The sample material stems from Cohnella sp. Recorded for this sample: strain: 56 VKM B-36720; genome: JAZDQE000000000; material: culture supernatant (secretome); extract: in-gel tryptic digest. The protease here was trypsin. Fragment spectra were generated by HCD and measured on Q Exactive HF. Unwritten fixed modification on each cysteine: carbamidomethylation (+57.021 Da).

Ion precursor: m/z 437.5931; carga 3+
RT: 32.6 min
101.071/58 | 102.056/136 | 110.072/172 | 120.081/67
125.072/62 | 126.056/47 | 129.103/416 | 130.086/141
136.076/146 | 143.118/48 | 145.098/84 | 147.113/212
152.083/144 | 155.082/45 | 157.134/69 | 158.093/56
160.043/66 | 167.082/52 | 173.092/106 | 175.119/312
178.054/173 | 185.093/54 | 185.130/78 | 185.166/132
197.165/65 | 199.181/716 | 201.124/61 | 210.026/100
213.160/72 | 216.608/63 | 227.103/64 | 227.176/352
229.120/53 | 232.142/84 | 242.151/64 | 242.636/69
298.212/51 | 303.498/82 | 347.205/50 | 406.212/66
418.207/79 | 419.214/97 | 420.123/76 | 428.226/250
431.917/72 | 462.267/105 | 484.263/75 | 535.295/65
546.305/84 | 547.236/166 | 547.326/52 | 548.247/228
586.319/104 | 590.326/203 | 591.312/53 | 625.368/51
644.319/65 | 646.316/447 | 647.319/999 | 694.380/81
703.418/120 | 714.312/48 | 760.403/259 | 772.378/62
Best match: no peptide assigned
Measured neutral mass: 1309.757 Da